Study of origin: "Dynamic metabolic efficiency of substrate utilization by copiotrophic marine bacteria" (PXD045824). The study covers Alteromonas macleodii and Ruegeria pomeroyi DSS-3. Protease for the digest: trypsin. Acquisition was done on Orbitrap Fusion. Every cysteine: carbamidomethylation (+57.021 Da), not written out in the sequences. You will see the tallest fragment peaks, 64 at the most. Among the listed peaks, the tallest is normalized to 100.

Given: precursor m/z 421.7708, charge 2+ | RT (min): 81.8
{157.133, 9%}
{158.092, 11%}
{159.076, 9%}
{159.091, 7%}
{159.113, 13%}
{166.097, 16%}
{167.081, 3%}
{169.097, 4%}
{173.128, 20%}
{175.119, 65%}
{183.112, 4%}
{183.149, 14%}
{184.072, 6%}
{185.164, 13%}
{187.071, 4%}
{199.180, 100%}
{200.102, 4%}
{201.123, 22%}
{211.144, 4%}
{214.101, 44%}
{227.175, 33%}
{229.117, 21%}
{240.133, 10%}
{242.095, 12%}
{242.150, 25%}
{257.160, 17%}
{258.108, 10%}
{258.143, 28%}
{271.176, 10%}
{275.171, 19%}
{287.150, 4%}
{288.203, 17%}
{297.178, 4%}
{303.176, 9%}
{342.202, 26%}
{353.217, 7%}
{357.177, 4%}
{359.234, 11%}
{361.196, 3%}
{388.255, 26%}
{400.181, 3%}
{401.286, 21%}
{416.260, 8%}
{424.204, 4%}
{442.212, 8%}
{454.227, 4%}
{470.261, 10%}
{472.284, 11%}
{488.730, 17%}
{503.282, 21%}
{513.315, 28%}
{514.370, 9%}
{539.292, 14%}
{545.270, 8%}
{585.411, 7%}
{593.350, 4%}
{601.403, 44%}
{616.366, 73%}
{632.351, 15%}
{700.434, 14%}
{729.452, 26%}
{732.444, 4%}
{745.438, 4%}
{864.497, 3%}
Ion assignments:
y2	275.171
y3	388.255
y4	503.282
y5	616.366
y6	729.452
b2	227.175
y2-H2O	257.160
y2-NH3	258.143
a2	199.180
int. LLD	342.202
int. DLQ	357.177
int. LDLQ	470.261
Sequence: LLLDLQK, confident
Modified residues: none | Bonds covered: 5 of 6 | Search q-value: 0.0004 | Neutral mass: 841.527 Da